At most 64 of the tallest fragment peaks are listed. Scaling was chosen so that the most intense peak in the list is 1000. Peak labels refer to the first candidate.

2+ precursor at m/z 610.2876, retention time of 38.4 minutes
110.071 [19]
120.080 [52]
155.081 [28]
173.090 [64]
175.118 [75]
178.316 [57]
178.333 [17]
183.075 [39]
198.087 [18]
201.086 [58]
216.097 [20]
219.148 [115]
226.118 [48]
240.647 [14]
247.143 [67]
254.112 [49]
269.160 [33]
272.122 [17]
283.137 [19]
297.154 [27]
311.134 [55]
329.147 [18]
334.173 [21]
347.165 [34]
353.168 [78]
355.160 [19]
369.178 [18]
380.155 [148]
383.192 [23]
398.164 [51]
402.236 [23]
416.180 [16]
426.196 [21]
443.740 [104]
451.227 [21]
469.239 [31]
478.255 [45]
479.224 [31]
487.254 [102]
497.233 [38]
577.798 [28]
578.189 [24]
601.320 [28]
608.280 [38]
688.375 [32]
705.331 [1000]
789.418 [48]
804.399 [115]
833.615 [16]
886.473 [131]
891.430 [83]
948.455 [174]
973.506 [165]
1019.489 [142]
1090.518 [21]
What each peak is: y1 = 175.118, y3 = 347.165, y5 = 608.280, y6 = 705.331, y6++ = 353.168, y7 = 804.399, y8 = 891.430, y9 = 948.455, y10 = 1019.489, y11 = 1090.518, b2 = 201.086, b3 = 272.122, b4 = 329.147, b5 = 416.180, b2-H2O = 183.075, b3-H2O = 254.112, b4-H2O = 311.134, b5-H2O = 398.164, b6-H2O = 497.233, a2 = 173.090, int(AGS-H2O) = 198.087, int(AGS) = 216.097, imm. F = 120.080
Peptide: EAAGSVPNFGDR, probability 0.99
PTMs: none; Elemental formula: C51H78N16O19; Calculated mass: 1218.5629 Da; Bond coverage: 9 of 11; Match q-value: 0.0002; Observed mass: 1218.561 Da; Order taken from the database: N8-F9, G10-D11

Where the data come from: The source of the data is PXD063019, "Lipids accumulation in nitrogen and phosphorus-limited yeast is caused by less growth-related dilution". Species in the dataset: Yarrowia lipolytica and Rhodotorula toruloides. Experimental condition: strain: IFO0880; material: cells; method: label-free data-dependent acquisition, Orbitrap Fusion Lumos. enzyme=trypsin. Fragmentation | HCD.